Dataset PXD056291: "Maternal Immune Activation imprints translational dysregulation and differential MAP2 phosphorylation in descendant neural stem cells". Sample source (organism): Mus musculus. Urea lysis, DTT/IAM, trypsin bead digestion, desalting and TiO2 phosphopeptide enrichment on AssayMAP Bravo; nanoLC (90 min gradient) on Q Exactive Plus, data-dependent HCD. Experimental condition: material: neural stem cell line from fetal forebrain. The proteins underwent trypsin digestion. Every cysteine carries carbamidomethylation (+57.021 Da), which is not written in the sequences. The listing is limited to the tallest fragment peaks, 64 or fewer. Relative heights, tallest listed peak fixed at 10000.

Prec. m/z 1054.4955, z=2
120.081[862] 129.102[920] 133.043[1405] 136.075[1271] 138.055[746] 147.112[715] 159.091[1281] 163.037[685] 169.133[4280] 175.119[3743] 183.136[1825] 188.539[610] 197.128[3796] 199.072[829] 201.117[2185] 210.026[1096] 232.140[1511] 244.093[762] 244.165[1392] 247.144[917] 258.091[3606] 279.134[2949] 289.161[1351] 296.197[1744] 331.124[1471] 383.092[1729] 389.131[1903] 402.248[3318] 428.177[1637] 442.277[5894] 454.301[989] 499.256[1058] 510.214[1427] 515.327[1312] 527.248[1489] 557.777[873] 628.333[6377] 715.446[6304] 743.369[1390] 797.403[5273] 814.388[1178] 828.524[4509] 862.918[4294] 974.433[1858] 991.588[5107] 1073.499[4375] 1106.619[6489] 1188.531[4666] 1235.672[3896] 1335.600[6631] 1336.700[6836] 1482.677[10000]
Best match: DTNPVVFFDVCADGEPLGR (0.99)
Modified residues: only the fixed ones; Formula: C92H138N24O31S; Calculated monoisotopic mass: 2106.9681 Da; Precursor error: +4.0 ppm; Intensity explained: 41%; Bond coverage: 13 of 18; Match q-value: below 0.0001
Ions assigned: [(120.081, "Imm-F"), (133.043, "Imm-C(cam)"), (175.119, "y1"), (199.072, "b2-H2O"), (232.140, "y2"), (244.093, "internal-ADG"), (296.197, "internal-PVV"), (331.124, "b3"), (428.177, "b4"), (442.277, "y4"), (510.214, "b5-NH3"), (527.248, "b5"), (628.333, "y6"), (743.369, "y7"), (974.433, "y9"), (1073.499, "y10"), (1188.531, "y11"), (1335.600, "y12"), (1482.677, "y13")]